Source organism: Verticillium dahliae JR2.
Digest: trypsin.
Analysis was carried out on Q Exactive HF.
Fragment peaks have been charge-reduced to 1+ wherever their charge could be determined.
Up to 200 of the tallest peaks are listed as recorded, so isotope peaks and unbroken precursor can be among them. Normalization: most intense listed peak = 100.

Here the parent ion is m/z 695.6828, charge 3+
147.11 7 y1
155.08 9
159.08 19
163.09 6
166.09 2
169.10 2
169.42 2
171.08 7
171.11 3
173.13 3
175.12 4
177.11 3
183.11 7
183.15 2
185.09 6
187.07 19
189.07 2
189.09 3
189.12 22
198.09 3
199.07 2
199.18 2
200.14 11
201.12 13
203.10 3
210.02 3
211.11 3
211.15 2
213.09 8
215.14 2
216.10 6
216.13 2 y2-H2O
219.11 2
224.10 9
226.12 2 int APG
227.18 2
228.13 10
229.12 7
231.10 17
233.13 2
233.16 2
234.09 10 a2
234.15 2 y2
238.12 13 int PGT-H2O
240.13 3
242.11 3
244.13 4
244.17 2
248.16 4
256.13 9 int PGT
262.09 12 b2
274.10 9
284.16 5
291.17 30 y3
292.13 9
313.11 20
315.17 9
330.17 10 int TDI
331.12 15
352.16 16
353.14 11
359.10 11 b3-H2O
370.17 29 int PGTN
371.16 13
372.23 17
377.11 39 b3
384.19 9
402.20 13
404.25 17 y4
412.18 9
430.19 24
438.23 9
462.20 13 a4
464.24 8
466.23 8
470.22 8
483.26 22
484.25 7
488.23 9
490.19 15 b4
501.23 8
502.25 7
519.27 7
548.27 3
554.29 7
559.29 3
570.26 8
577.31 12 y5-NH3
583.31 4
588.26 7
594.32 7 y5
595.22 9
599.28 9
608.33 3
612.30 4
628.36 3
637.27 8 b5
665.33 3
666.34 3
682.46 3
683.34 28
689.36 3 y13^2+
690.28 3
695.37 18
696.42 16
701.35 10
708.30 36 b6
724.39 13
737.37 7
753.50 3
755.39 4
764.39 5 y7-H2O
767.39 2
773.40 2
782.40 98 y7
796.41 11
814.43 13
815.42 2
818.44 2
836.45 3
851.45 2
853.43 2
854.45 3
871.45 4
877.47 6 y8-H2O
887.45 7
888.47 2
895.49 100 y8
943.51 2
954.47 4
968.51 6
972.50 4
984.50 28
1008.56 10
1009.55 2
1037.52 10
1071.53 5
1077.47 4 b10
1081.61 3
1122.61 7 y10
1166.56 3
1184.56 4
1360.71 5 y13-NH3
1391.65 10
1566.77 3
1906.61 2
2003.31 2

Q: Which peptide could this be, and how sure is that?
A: C(cam)TDIFAPGTNILSTW(kyn)IGSK
Confidence in the match: fairly high, 90%

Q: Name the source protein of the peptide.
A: Cerevisin (BJF96_g5295, L7W2D0), residues 365 to 383.

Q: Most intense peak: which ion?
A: At m/z 895.49 the ion is y8, which denotes the last 8 residues (LSTWIGSK), charge 1+.